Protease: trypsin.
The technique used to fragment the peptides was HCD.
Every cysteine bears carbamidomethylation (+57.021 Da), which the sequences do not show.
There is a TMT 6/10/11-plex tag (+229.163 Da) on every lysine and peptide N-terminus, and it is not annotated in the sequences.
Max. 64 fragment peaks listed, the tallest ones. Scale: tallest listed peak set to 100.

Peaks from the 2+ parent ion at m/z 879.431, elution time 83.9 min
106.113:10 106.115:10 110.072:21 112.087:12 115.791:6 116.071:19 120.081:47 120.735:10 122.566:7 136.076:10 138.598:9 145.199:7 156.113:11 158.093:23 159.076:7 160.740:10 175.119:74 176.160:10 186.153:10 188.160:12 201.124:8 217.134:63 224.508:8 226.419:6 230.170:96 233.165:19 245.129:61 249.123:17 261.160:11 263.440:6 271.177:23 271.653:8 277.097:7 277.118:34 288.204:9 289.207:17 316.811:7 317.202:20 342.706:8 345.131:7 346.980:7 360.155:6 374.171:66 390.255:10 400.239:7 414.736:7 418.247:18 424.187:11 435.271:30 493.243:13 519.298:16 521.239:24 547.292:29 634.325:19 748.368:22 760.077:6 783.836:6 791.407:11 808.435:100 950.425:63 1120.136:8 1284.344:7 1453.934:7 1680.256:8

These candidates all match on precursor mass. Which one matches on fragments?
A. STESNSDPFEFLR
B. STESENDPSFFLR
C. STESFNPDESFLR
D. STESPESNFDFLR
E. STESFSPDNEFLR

A, STESNSDPFEFLR.

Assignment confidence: confident
Identified fragments: y1 +R at 175.119, y2 +L at 288.204, y3 +F at 435.271, y6 +PFE at 808.435, b1 +S at 317.202, b2 +T at 418.247, b3 +E at 547.292, b4 +S at 634.325, b5 +N at 748.368, b7 +SD at 950.425, y1-17 at 158.093, y2-17 at 271.177, y6-17 at 791.407, b2-18 at 400.239, a1 at 289.207, a2 at 390.255, a3 at 519.298, int(PF-28) at 217.134, int(FL-28) at 233.165, int(PF) at 245.129, int(FE-28) at 249.123, int(FL) at 261.160, int(FE) at 277.118, int(DPF) at 360.155, int(PFE) at 374.171, int(FEF) at 424.187, int(PFEF) at 521.239, imm(R-17) at 112.087, imm(F) at 120.081, cleaved tag at 230.170